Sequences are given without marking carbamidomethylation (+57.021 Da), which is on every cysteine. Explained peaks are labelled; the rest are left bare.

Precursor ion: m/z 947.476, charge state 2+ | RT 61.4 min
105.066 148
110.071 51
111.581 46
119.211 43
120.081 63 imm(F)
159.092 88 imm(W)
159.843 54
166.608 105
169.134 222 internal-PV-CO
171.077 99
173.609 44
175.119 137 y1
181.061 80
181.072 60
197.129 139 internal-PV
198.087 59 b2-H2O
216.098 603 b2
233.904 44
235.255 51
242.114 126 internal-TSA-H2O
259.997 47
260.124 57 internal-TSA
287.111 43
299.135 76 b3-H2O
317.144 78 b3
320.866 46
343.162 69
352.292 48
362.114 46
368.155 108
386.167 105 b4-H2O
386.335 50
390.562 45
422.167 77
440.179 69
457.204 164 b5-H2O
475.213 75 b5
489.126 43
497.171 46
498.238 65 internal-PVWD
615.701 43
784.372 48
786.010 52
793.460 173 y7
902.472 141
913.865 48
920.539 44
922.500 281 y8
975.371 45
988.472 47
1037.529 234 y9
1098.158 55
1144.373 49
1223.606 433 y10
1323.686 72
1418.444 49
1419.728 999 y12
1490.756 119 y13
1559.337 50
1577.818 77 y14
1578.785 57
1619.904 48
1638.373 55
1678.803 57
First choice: SQTSAPVWDESASFLIR
Conf.: 99%
Theoretical neutral mass: 1892.9268 Da
Matched intensity: 63%
Protein match: Extended synaptotagmin-1 (ESYT1, Q9BSJ8)
Location: 838-854
Species: Homo sapiens
Order taken from the database: S1-Q2, P6-V7, S11-I16

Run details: Material from Homo sapiens was analysed. Sample details: clinical group: histologically normal; time: adult; material: lung; extract: basic reversed-phase peptide fractionation; method: basic reversed-phase fractionation, LTQ Orbitrap Velos; fraction: 18. How were the ions fragmented? By HCD.